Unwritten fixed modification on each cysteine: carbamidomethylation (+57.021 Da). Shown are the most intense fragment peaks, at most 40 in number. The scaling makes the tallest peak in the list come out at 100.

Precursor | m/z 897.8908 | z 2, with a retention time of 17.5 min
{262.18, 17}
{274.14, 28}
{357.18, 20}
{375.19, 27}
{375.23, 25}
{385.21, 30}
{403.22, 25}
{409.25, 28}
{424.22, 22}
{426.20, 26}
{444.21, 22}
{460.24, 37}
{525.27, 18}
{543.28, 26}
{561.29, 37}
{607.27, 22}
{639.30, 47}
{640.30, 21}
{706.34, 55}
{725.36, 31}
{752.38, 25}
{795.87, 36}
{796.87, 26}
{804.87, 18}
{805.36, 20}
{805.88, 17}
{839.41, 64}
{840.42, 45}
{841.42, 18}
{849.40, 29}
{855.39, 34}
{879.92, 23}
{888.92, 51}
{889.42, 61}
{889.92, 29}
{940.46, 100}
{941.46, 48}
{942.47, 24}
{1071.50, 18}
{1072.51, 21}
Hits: {"VSSEGTYMTSLDDFDK": "99%"}
Chemical formula: C76H115N17O31S
Share of listed intensity explained: 61%
Cleavages seen: 12 of 15
Ions assigned:
{262.18, 17} y2
{274.14, 28} b3
{357.18, 20} none
{375.19, 27} a4
{375.23, 25} none
{385.21, 30} b4-H2O
{403.22, 25} b4
{409.25, 28} y3
{424.22, 22} none
{426.20, 26} none
{444.21, 22} none
{460.24, 37} b5
{525.27, 18} none
{543.28, 26} b6-H2O
{561.29, 37} b6
{607.27, 22} none
{639.30, 47} y5
{640.30, 21} y5 13C
{706.34, 55} b7-H2O
{725.36, 31} none
{752.38, 25} y6
{795.87, 36} none
{796.87, 26} none
{804.87, 18} y14^2
{805.36, 20} none
{805.88, 17} none
{839.41, 64} y7
{840.42, 45} y7 13C
{841.42, 18} none
{849.40, 29} none
{855.39, 34} b8
{879.92, 23} none
{888.92, 51} precursor-H2O^2
{889.42, 61} none
{889.92, 29} none
{940.46, 100} y8
{941.46, 48} y8 13C
{942.47, 24} none
{1071.50, 18} y9
{1072.51, 21} none

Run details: The biological material was derived from Saccharomyces cerevisiae. Conditions of this sample: strain: BY4741; material: isolated vacuoles; genotype: vps35 deletion; time: stationary phase. Proteins were subjected to digestion with trypsin. Fragment tolerance: 0.5 m/z.